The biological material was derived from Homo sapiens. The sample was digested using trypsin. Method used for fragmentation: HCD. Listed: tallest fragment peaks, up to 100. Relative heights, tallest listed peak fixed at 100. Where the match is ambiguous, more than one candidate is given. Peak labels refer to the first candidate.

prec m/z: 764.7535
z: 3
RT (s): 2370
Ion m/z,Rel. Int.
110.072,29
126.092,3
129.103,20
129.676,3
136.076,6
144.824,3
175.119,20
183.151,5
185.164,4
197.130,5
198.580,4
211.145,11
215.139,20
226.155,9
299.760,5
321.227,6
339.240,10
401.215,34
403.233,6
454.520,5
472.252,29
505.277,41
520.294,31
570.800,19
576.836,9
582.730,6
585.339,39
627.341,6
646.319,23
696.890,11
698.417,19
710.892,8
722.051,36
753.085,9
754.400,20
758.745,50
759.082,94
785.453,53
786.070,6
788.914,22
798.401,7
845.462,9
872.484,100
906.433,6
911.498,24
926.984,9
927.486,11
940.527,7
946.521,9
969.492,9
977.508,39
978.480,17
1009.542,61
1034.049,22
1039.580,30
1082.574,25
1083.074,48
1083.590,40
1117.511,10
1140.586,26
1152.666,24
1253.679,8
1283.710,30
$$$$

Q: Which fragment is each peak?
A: y1 175.119 | y3 401.215 | y4 472.252 | y5 585.339 | y6 698.417 | y7 785.453 | y8 872.484 | y9 1009.542 | y9++ 505.277 | y10 1140.586 | y10++ 570.800 | y11 1253.679 | y11++ 627.341 | y16++ 926.984 | y17++ 977.508 | y18++ 1034.049 | y19++ 1082.574 | y19+++ 722.051 | b2 226.155 | b3 339.240 | b9 1039.580 | b9++ 520.294 | b10 1152.666 | b10++ 576.836 | b11 1283.710 | b12++ 710.892 | b13++ 754.400 | b17++ 946.521 | b3-H2O 321.227 | b14-H2O++ 788.914 | b15-H2O++ 845.462 | p-H2O+++ 758.745 | p-NH3+++ 759.082 | PL-CO internal 183.151 | LT-H2O internal 197.130 | PL internal 211.145 | LT internal 215.139 | immonium H 110.072 | immonium K(ac)-NH3 126.092 | y16++ 13C 927.486 | y19++ 13C 1083.074

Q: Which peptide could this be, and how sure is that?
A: KPLTSK[+42.0106]ENVLMHSSILAPER (99%)